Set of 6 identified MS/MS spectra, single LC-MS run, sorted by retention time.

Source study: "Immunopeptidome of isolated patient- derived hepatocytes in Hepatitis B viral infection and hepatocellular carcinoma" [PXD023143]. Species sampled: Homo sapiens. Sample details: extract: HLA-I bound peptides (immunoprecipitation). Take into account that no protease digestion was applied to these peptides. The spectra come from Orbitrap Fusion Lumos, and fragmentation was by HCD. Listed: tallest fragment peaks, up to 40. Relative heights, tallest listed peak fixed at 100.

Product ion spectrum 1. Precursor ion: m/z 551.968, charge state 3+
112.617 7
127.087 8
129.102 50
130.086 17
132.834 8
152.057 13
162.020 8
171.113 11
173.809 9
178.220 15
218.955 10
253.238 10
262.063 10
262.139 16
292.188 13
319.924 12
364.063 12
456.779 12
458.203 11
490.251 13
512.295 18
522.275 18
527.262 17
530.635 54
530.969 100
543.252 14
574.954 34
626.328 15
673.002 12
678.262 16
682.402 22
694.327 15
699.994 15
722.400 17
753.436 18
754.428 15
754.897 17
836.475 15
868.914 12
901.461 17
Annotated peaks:
- 530.969: parent-CH4SO+++ isotope
- 530.635: parent-CH4SO+++
- 129.102: y1-H2O
- 682.402: b7
- 512.295: b5
- 522.275: y10++
- 753.436: b8
- 754.897: y14-NH3++
- 130.086: y1-NH3
- 901.461: y8
- 262.139: y2
- 836.475: b9-CH4SO
- 626.328: y6
- 754.428: y7
Potential peptides:
- GARNIVAAM[+15.9949]KAHGVDK, 90%
Formula: C69H120N24O21S; Matched intensity: 54%; From protein: Flavin reductase (NADPH) (BLVRB, P30043); Location: 90-105

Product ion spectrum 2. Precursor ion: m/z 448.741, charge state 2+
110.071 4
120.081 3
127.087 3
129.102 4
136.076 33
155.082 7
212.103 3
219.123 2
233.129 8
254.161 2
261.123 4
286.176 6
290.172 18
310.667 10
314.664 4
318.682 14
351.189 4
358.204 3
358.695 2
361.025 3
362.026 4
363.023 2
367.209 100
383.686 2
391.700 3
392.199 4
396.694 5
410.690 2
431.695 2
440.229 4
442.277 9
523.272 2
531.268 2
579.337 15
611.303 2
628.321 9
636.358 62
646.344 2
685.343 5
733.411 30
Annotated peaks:
- 367.209: y7++
- 636.358: y6
- 136.076: imm. Y
- 733.411: y7
- 290.172: y5++
- 579.337: y5
- 318.682: y6++
- 442.277: y4
- 233.129: a2
- 155.082: int PG
- 286.176: y3
- 440.229: parent-NH3++
- 110.071: imm. H
- 261.123: b2
- 351.189: int GHR
- 127.087: int PG-CO
- 611.303: b5
- 254.161: int RP
- 358.695: y7-NH3++
Potential peptides:
- YPGHRPGL, 99%
Formula: C41H61N13O10; Matched intensity: 81%; From protein: Tensin-2 (TNS2, Q63HR2); Location: 581-588

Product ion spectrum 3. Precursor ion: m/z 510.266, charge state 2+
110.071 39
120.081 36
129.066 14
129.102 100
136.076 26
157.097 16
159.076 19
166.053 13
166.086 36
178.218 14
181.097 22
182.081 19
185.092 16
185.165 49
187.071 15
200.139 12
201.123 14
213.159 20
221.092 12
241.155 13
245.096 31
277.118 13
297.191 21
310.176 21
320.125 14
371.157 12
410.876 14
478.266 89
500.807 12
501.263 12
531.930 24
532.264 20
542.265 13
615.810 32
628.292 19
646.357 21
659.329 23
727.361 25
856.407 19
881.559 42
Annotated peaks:
- 478.266: y4
- 245.096: b2
- 136.076: imm. Y
- 181.097: b2-CH4SO
- 310.176: y2
- 646.357: b7-CH4SO
- 297.191: int PAK
- 182.081: y1
- 542.265: b5
- 501.263: parent-H2O++
Potential peptides:
- M[+15.9949]PSPIPAKY, 99%
Formula: C47H74N10O13S; Matched intensity: 28%; From protein: EF-hand domain-containing family member C2 (EFHC2, Q5JST6); Location: 725-733

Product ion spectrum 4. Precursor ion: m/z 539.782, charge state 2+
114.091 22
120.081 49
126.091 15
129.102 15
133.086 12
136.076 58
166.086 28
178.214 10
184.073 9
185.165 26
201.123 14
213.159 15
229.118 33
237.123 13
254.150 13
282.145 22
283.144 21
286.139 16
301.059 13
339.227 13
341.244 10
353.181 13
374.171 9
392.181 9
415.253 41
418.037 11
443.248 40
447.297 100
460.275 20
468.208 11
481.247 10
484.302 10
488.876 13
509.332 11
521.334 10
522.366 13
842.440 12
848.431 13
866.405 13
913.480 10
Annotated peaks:
- 136.076: imm. Y
- 120.081: imm. F
- 166.086: y1
- 185.165: a2
- 213.159: b2
- 866.405: y7
- 237.123: y2
- 842.440: b7
- 913.480: b8
- 481.247: y8-H2O++
Potential peptides:
- VLLEHSYAF, 90%
Formula: C52H75N11O14; Matched intensity: 29%; From protein: THAP domain-containing protein 2 (THAP2, Q9H0W7); Location: 120-128

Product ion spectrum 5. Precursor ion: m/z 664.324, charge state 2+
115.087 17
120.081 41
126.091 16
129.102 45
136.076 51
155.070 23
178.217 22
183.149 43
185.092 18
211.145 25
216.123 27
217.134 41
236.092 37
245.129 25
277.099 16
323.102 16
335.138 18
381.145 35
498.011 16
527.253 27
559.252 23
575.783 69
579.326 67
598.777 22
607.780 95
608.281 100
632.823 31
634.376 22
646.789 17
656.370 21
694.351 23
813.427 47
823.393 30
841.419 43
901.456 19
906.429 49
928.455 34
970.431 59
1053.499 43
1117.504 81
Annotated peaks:
- 608.281: y9++ isotope
- 607.780: y9++
- 1117.504: y8
- 575.783: y9-CH4SO++
- 579.326: y4
- 970.431: y7
- 136.076: imm. Y
- 906.429: y7-CH4SO
- 183.149: a2
- 1053.499: y8-CH4SO
- 120.081: imm. F
- 823.393: y6
- 527.253: y8-CH4SO++
- 211.145: b2
- 694.351: y5
- 559.252: y8++
- 598.777: y9-H2O++
Potential peptides:
- LPFM[+15.9949]EDLRQY, 99%
Formula: C60H90N14O18S; Matched intensity: 58%; From protein: X-ray repair cross-complementing protein 5 (XRCC5, P13010); Location: 424-433

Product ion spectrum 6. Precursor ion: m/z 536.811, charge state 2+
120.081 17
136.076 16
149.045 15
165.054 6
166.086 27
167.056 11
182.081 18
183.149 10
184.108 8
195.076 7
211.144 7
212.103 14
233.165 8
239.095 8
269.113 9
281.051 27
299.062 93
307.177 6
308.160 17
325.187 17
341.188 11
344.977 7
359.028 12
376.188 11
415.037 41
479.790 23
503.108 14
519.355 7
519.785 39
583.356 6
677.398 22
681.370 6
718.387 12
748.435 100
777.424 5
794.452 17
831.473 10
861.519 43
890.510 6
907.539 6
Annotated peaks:
- 748.435: y6
- 861.519: y7
- 166.086: y1
- 479.790: y8++
- 677.398: y5
- 794.452: b7
- 308.160: b3-NH3
- 120.081: imm. F
- 325.187: b3
- 212.103: b2
- 341.188: b6++
- 183.149: int PL-CO
- 184.108: a2
- 211.144: int PL
- 195.076: b2-NH3
- 681.370: b6
- 907.539: b8
- 890.510: b8-NH3
- 307.177: b3-H2O
- 777.424: b7-NH3
Potential peptides:
- NPLAERIIF, 99%
Formula: C50H81N13O13; Matched intensity: 50%; From protein: Receptor activity-modifying protein 2 (RAMP2, O60895); Location: 113-121